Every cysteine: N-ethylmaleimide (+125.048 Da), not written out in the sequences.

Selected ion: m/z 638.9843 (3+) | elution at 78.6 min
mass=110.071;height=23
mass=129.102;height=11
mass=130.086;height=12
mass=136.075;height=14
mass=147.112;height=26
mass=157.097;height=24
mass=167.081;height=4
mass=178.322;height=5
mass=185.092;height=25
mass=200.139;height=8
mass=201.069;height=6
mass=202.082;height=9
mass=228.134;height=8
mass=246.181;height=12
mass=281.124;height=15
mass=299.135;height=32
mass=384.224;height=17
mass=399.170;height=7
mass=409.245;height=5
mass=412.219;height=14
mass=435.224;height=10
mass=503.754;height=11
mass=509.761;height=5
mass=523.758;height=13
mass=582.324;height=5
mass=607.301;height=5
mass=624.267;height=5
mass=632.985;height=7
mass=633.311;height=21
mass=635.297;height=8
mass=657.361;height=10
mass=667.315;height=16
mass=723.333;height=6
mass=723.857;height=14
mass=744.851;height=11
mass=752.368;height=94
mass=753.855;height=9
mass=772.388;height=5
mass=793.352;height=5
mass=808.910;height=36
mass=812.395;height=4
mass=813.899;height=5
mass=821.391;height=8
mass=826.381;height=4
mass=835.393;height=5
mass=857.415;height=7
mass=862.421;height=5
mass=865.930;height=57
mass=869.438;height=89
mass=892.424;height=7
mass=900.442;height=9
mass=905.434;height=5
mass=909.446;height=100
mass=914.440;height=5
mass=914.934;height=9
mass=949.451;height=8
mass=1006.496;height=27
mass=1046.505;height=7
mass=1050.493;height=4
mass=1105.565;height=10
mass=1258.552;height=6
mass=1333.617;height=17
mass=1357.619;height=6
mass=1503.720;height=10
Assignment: PSNLGLCVHPDFTYVK [very strong, 99%]
Chemical formula: C88H131N21O25S
Precursor error: -1.8 ppm
Matched intensity: 90%
Bond coverage: 13 of 15
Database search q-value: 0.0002
Measured neutral mass: 1913.931 Da
Specificity: one end was not made by the enzyme
Matched peaks: {"909.446": "b8", "752.368": "y12²⁺", "869.438": "y7", "865.930": "y14²⁺", "808.910": "y13²⁺", "299.135": "b3", "1006.496": "y8", "147.112": "y1", "185.092": "b2", "157.097": "a2", "110.071": "imm H", "633.311": "precursor-NH3³⁺", "1333.617": "y10", "384.224": "a4", "667.315": "y10²⁺", "281.124": "b3-H2O", "412.219": "b4", "723.857": "y11²⁺", "136.075": "imm Y", "523.758": "b9²⁺", "130.086": "y1-NH3", "246.181": "y2", "503.754": "y8²⁺", "744.851": "b13-H2O²⁺", "129.102": "y1-H2O", "435.224": "y7²⁺", "1105.565": "y9", "1503.720": "y12", "657.361": "y5", "900.442": "y15-H2O²⁺", "753.855": "b13²⁺", "202.082": "internal-SN", "228.134": "internal-NL", "200.139": "internal-NL-CO", "399.170": "internal-GLC", "632.985": "precursor-H2O³⁺", "1046.505": "b9", "857.415": "y14-NH3²⁺", "892.424": "b8-NH3", "723.333": "internal-PDFTYV", "772.388": "y6", "624.267": "internal-PDFTY", "582.324": "b6", "793.352": "b7-NH3", "835.393": "b14²⁺", "409.245": "y3", "826.381": "b14-H2O²⁺", "167.081": "b2-H2O"}

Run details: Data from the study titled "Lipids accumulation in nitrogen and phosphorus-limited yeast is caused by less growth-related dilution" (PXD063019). Species listed for the study: Yarrowia lipolytica and Rhodotorula toruloides. Conditions of this sample: strain: IFO0880; material: cells; method: label-free data-dependent acquisition, Orbitrap Fusion Lumos. Cleavage enzyme: trypsin. The method of fragmentation was HCD.